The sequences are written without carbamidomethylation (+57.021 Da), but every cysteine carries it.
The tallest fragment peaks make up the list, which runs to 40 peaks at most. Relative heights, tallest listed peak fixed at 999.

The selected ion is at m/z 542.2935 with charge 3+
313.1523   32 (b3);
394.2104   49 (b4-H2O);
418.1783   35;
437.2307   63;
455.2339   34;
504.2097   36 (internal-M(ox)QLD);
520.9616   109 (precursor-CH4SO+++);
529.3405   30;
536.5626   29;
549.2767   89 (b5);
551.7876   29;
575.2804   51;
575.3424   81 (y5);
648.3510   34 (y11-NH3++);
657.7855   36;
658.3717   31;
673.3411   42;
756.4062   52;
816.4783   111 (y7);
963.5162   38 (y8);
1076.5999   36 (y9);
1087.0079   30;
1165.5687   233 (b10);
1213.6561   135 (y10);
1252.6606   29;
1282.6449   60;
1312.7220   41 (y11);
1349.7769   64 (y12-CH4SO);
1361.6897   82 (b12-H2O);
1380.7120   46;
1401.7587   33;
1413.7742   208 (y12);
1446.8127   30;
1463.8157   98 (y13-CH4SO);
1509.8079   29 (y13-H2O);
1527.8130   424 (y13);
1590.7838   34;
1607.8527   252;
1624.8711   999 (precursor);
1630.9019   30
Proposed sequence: PNTVHLM(ox)QLDITVK (confidence 0.99)
PTMs: oxidation on M7
Molecular formula: C71H121N19O22S
Precursor mass error: -4.2 ppm
Explained intensity: 75%
Termini: one end was not made by the enzyme
Residues whose order the peaks leave open: Q8-L9, I11-K14

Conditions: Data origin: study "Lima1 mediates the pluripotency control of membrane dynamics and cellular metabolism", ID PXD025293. The biological source of the sample is Mus musculus. Recorded for this sample: treatment: proximity-dependent biotinylation of Lima1 interactors; extract: anti-biotin antibody enrichment of biotinylated peptides. Proteolysis was carried out with trypsin. Measured on timsTOF Pro. Fragment m/z values are singly charged equivalents where a charge could be assigned, and as recorded otherwise.